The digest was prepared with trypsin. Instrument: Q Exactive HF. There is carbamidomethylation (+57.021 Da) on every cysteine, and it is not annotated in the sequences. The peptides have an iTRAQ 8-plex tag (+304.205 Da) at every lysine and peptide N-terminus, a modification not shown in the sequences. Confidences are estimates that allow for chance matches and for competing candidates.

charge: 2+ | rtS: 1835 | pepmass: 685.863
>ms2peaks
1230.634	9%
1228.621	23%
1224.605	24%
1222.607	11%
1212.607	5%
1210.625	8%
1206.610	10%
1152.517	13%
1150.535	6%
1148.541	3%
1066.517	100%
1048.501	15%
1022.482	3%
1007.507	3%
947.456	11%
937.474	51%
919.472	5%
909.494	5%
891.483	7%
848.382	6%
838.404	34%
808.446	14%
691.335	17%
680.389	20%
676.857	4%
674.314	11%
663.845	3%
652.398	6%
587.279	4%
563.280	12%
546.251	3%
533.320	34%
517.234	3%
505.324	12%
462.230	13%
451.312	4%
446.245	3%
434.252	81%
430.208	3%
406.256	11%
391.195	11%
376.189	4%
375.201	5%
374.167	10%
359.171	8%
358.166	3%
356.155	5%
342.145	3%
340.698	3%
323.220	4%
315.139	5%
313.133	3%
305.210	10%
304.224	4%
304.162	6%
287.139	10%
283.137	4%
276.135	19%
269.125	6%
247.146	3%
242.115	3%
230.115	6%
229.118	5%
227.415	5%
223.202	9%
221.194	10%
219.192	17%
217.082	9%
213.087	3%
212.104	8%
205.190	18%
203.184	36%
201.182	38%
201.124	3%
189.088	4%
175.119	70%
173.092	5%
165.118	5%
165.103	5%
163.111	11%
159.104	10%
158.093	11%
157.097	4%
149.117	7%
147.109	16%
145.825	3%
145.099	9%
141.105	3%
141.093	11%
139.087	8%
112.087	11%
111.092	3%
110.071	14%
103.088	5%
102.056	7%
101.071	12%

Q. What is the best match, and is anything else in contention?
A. EVFQTASER, probability 0.99

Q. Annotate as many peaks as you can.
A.
- 101.071: imm. Q
- 102.056: imm. E
- 112.087: imm. R-NH3
- 158.093: y1-NH3+
- 173.092: internal TA
- 175.119: y1+
- 189.088: internal SE-CO
- 212.104: internal QT-H2O
- 217.082: internal SE
- 230.115: internal QT
- 247.146: internal VF
- 276.135: internal FQ
- 287.139: y2-NH3+
- 304.162: y2+
- 305.210: intact tag
- 374.167: y3-NH3+
- 375.201: internal VFQ
- 391.195: y3+
- 406.256: a1+
- 434.252: b1+
- 462.230: y4+
- 505.324: a2+
- 533.320: b2+
- 546.251: y5-NH3+
- 563.280: y5+
- 652.398: a3+
- 674.314: y6-NH3+
- 676.857: precursor-H2O++
- 680.389: b3+
- 691.335: y6+
- 808.446: b4+
- 838.404: y7+
- 891.483: b5-H2O+
- 909.494: b5+
- 919.472: y8-H2O+
- 937.474: y8+

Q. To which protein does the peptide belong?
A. MMS19 nucleotide excision repair protein (A0A8C2PFN2), residues 308 to 316; the same sequence is also encoded elsewhere (other genes: 5).

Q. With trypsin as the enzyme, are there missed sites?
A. Missed cleavages: none.